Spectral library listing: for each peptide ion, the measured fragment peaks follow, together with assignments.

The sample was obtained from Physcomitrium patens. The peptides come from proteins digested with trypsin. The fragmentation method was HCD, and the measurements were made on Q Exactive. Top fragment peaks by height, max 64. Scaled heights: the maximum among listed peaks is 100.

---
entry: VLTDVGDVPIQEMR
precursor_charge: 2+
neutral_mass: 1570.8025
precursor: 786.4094
m_z: [102.31,120.08,121.08,129.10,136.08,137.07,173.13,185.16,190.00,202.72,213.16,306.16,316.15,429.23,460.28,524.86,563.07,578.04,652.39,773.40,872.47,987.49,1044.52,1143.56,1166.75,1196.42,1258.60,1359.64]
rel_int: [11,13,14,12,15,29,15,51,11,11,43,11,15,28,13,11,13,11,13,100,37,21,88,24,13,14,23,34]
label: [null,null,null,null,null,null,null,"a2",null,null,"b2","y2","int. TDV","b4",null,null,null,null,null,"y6","y7","y8","y9","y10",null,null,"y11","y12"]
Est. probability: 0.99

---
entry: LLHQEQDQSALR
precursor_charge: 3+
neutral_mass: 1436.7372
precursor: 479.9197
m_z: [101.07,102.06,110.07,120.08,127.09,129.10,130.09,131.10,136.08,147.11,149.11,155.08,156.08,161.11,169.06,171.15,175.12,177.08,179.11,186.09,199.14,201.12,214.09,220.05,249.16,253.13,254.15,263.14,265.10,279.13,288.20,289.13,294.18,306.16,319.68,334.15,340.16,340.66,341.16,359.24,364.24,375.20,414.27,432.71,435.24,439.21,446.27,463.23,544.31,545.30,557.31,558.30,574.33,583.26,621.33,631.35,654.33,659.33,664.31,680.32,681.32,689.35,759.41,823.50]
rel_int: [36,13,46,34,14,43,33,16,79,82,16,17,30,25,16,100,46,25,16,68,20,19,13,18,58,22,12,12,14,28,16,19,40,52,21,16,32,58,94,37,20,12,73,16,15,15,65,12,62,27,22,12,15,37,18,19,14,19,16,25,42,14,39,11]
label: ["immonium Q","immonium E","immonium H",null,null,null,null,null,null,null,null,null,null,null,null,null,"y1",null,null,null,null,null,null,null,null,null,null,null,null,null,"y2",null,null,null,null,null,null,null,null,"y3","b3","b6^2",null,"b7^2",null,null,"y4",null,null,null,"y5-NH3",null,"y5",null,"b5",null,"y11-NH3^2",null,null,null,null,"y6",null,null]
Est. probability: 0.99

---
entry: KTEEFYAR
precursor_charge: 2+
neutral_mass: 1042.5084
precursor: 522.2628
m_z: [101.11,129.10,141.62,141.98,175.12,262.14,409.21,432.94,557.29,581.20,645.42,664.41,685.33,721.07,814.38,915.43]
rel_int: [12,100,10,11,14,12,11,12,12,12,10,12,22,12,30,95]
label: ["a1",null,null,null,"y1",null,"y3",null,null,null,null,null,"y5",null,"y6","y7"]
Est. probability: 0.99

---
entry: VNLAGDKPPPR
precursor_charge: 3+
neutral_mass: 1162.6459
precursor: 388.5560
m_z: [110.07,120.08,121.08,129.10,130.09,136.08,141.10,143.12,147.11,157.13,159.11,169.10,175.12,183.11,183.15,185.13,186.12,187.11,187.14,189.14,197.09,200.14,201.12,214.12,215.14,226.12,228.13,233.13,233.64,244.13,244.16,245.12,260.20,262.15,272.17,282.18,283.14,302.13,331.68,355.07,357.21,363.19,369.22,375.24,383.71,419.23,462.26,466.28,474.30,475.77,491.26,517.30,524.28,532.79,561.32,565.30,589.33,594.37,604.34,662.37,663.36,676.36,766.42,837.45]
rel_int: [19,11,10,93,13,8,8,14,20,10,45,19,49,8,15,8,9,35,16,9,15,23,8,25,10,16,19,14,22,12,14,11,9,10,14,8,8,13,48,8,18,7,24,28,20,32,9,100,36,28,11,13,13,15,14,35,66,17,9,20,11,95,17,17]
label: [null,null,null,null,null,null,null,null,null,null,null,null,"y1",null,null,null,"a2",null,null,null,"b2-NH3",null,null,"b2",null,null,null,null,"y4^2",null,null,null,null,null,"y2",null,null,null,null,null,null,null,"y3",null,"y7^2","y8^2",null,"y4",null,"y9^2",null,null,"y10-NH3^2","y10^2",null,null,null,"y5",null,null,null,null,"y7","y8"]
Est. probability: 0.99

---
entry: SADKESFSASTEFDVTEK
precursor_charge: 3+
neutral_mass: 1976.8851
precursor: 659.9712
m_z: [102.06,106.69,120.08,129.10,131.08,131.66,144.93,147.11,159.08,159.13,171.08,173.13,187.12,201.12,213.09,214.11,219.89,226.12,228.10,258.14,276.16,284.59,369.18,377.21,417.68,445.21,484.90,510.23,531.24,538.24,591.30,592.29,618.27,623.27,703.18,738.37,747.33,757.33,765.34,775.35,803.79,834.36,852.37,867.41,922.93,923.41,968.45,1055.48,1076.46,1133.51,1307.93]
rel_int: [22,14,100,60,71,11,13,14,48,21,23,14,21,25,15,12,13,22,17,15,23,15,28,60,36,16,16,35,19,17,26,16,17,17,15,96,20,16,21,13,13,24,39,70,13,22,36,43,15,18,15]
label: ["immonium E",null,"immonium F","y1-H2O","a2",null,null,"y1","b2",null,null,"int. VT-CO",null,"int. VT",null,null,null,null,null,"y2-H2O","y2",null,null,"y3","b8-H2O^2",null,null,null,"b5",null,"y5",null,"b6",null,null,"y6","b7-H2O",null,"b7",null,null,"b8-H2O","b8","y7",null,"b9","y8","y9",null,null,null]
Est. probability: 0.99